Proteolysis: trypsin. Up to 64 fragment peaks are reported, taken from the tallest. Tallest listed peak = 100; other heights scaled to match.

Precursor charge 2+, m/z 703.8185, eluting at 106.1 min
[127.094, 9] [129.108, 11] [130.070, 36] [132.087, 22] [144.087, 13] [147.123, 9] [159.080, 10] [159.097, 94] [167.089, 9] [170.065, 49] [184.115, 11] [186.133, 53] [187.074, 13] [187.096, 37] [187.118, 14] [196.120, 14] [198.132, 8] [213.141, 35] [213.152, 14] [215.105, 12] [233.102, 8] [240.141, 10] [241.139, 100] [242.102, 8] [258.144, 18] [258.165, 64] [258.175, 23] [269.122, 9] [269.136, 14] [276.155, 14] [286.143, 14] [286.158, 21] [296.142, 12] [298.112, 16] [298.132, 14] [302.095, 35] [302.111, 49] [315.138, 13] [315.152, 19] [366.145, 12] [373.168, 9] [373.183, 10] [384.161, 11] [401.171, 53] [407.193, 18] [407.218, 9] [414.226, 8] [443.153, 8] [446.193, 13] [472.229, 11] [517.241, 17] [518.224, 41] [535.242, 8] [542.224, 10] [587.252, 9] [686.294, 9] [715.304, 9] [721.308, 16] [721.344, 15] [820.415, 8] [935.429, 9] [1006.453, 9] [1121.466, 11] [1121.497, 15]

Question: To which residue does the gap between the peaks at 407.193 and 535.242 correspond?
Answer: Spacing 128.049 -> glutamine (Q), residue mass 128.059.

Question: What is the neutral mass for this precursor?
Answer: 1405.622 Da, where the mass equals 2 times (m/z − 1.00728).

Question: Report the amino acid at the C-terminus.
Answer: That is lysine (K).

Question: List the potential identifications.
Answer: WVDADVWQMEK, almost certain, 99%

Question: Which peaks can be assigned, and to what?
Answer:
* 276.155 = y2
* 407.193 = y3
* 535.242 = y4
* 721.344 = y5
* 820.415 = y6
* 935.429 = y7
* 1006.453 = y8
* 1121.497 = y9
* 286.158 = b2
* 401.171 = b3
* 472.229 = b4
* 587.252 = b5
* 686.294 = b6
* 258.144 = y2-18
* 517.241 = y4-18
* 518.224 = y4-17
* 159.097 = a1
* 258.165 = a2
* 373.183 = a3
* 286.143 = int. VDA
* 302.095 = int. DAD

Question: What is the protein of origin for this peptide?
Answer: Hydantoinase/oxoprolinase family protein (RGC53_06750, A0AAW8XF78, Helicobacter pylori), residues 661 to 671 (not unique: other genes encoding it, 19).

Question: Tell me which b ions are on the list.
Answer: b2, b3, b4, b5 and b6.

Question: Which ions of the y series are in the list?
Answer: y2, y3, y4, y5, y6, y7, y8 and y9.

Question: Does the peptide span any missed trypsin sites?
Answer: Count: 0.